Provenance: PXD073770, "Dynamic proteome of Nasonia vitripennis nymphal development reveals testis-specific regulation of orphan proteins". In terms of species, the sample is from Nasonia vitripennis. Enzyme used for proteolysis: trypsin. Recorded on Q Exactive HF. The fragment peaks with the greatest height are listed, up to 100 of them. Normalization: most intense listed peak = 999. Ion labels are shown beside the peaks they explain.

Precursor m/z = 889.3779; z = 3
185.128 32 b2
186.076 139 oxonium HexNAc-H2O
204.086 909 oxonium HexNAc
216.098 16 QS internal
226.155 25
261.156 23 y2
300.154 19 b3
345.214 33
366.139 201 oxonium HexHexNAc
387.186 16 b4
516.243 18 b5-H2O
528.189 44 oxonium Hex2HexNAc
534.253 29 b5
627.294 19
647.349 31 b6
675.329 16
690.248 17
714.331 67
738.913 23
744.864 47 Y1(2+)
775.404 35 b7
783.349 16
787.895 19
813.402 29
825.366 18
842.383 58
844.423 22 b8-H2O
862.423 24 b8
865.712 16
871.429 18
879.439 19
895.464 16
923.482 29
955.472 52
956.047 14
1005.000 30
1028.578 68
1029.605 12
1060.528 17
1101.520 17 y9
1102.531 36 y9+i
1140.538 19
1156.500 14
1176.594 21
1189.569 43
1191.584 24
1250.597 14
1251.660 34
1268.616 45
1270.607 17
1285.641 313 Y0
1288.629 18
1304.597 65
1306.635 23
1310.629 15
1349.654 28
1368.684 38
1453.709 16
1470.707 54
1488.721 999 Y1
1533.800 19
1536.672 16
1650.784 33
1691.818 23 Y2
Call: ALDSFLQSYN(HexNAc2Hex6)K at M+2, probability 0.90
Modifications: an N-glycan of composition HexNAc2Hex6 on N10 | Theoretical neutral mass: 2663.1107 Da | Intensity explained: 72% | Bond coverage: 8 of 10 | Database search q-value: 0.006 | Protein match: Sodium/potassium-transporting ATPase subunit beta-2 (100120521, A0A7M7G561) | Order not fixed by the main ion series: A1-L2, N10-K11